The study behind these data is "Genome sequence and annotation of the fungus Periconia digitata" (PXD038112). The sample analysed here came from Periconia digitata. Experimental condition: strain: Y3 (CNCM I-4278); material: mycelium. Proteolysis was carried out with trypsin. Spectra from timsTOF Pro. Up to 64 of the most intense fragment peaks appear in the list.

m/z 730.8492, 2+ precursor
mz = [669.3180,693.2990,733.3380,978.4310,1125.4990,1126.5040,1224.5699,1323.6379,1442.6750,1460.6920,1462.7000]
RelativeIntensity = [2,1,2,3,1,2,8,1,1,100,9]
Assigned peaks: y6 = 693.2990 | y9 = 978.4310 | y10 = 1125.4990 | y11 = 1224.5699 | y12 = 1323.6379 | prec = 1460.6920
Assignment: HVVFGEVSDQESK
Confidence: probable
PTMs: none; Formula: C63H97N17O23; Monoisotopic mass: 1459.6943 Da; Precursor error: -7.2 ppm; Bonds covered: 5 of 12; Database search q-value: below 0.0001; From protein: Peptidyl-prolyl cis-trans isomerase (PDIGIT_LOCUS7864, A0A9W4UH55); Position in protein: 180-192; Observed mass: 1459.684 Da; Order not fixed by the main ion series: G5-V7, S8-K13